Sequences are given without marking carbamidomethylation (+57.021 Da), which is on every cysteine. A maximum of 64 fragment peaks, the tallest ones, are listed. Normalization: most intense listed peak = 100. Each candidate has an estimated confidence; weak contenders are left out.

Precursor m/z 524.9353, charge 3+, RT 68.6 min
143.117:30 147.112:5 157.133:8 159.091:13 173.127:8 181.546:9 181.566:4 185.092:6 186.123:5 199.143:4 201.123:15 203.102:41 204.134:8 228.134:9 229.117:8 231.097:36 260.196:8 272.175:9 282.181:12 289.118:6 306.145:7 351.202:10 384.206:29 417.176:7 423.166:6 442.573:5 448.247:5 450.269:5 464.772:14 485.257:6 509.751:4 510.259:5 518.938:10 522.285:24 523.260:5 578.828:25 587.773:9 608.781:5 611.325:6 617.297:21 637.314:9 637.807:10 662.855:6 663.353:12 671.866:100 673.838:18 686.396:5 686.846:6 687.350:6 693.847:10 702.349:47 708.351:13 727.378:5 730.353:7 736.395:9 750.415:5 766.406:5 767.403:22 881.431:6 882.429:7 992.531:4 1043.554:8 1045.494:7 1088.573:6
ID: LSVVEYDPGTHDLK
Confidence: 99%
PTMs: none
Molecular formula: C70H109N17O24
Calculated monoisotopic mass: 1571.7831 Da
Intensity explained: 18%
Backbone bonds with an ion: 8 of 13
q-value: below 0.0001
Neutral mass: 1571.784 Da
Ion assignments: 147.11 -> y1, 260.20 -> y2, 767.40 -> y7, 384.21 -> y7 2+, 882.43 -> y8, 1045.49 -> y9, 587.77 -> y10 2+, 686.85 -> y12 2+, 730.35 -> y13 2+, 201.12 -> b2, 282.18 -> b3-H2O, 173.13 -> a2, 687.35 -> y12 2+ isotope

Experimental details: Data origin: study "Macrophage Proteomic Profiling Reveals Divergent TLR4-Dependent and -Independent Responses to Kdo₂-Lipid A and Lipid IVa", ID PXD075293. Material from Mus musculus was analysed. Conditions of this sample: strain: immortalized bone-marrow-derived macrophages (iBMDM); material: cells; genotype: wild type; treatment: Pam3CSK4 priming then transfected Kdo2-lipid A (double stimulation); time: 6 h priming then 24 h transfection. Peptides were produced with trypsin as the protease. The fragmentation method was HCD, and the measurements were made on LTQ Orbitrap Elite.